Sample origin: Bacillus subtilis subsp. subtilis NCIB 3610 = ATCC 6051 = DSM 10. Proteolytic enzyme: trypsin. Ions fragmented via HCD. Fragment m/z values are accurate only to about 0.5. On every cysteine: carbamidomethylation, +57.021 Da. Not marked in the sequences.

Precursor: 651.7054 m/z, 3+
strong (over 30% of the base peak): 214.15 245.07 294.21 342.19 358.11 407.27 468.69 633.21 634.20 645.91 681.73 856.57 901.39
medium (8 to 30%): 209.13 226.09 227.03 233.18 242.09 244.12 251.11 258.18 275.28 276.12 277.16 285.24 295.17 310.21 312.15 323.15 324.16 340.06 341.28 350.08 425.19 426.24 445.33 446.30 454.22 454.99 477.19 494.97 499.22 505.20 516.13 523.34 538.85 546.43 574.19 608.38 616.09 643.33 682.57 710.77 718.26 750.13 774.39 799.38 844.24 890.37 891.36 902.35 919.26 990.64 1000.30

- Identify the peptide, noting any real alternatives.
  QIVLHPGAHVGAGAEAGIKK (99%)

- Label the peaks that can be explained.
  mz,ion
214.15,a(2)
242.09,b(2)
258.18,y(2)-17
275.28,y(2)
323.15,b(3)-18 or y(6)^2
341.28,b(3)
445.33,y(4)
454.22,b(4)
477.19,b(9)^2
516.13,y(5)
546.43,b(11)-18^2
633.21,y(14)^2
645.91,parent-18^3
681.73,y(15)^2
799.38,b(8)-17
856.57,y(18)^2
901.39,y(10)
902.35,y(10) M+1

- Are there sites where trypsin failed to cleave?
  1 missed, following K19.

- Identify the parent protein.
  Probable endonuclease 4 (nfo, P54476), residues 106 to 125.

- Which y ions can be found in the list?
  y2, y4, y5, y10, y14, y15 and y18.